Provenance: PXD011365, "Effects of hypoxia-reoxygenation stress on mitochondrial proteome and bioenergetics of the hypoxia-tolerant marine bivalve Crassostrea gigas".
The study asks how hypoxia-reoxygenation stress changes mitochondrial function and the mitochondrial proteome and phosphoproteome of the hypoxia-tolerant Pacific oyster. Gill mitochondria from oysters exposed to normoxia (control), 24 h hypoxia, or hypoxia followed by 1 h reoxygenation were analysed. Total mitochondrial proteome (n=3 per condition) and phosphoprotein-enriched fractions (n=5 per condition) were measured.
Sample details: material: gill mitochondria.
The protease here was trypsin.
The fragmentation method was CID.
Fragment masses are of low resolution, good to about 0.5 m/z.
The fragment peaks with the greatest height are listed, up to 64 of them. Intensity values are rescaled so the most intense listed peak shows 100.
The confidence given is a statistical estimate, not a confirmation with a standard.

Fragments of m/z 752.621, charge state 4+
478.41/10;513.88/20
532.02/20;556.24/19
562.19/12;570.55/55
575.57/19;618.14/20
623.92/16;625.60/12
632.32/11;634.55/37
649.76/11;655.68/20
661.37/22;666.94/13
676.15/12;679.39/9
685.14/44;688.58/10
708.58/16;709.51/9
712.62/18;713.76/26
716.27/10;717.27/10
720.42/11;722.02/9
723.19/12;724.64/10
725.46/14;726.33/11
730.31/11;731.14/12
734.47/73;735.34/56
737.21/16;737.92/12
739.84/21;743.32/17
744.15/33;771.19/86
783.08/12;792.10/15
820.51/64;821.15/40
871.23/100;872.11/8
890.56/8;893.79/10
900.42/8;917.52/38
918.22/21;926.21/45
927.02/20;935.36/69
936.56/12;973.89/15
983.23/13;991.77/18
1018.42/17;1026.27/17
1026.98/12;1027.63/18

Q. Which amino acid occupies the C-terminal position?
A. R, arginine.

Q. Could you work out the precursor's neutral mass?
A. Using (m/z − 1.00728) × 4, the mass is 3006.455 Da.

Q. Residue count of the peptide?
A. Length: 25 residues.

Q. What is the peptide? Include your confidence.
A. SNQLHM(+15.99)DIALQTVDYLSNERDYIPR
Assignment confidence: 0.99
Close rivals: none close

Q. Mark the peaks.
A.
771.19 → y12++
820.51 → y13++
871.23 → y14++
935.36 → y15++
991.77 → y16++
1026.98 → y17++
478.41 → b8++
513.88 → b9++
570.55 → b10++
634.55 → b11++
734.47 → b13++
792.10 → b14++
685.14 → b12++ or y17+++

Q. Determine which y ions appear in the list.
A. y12, y13, y14, y15, y16 and y17.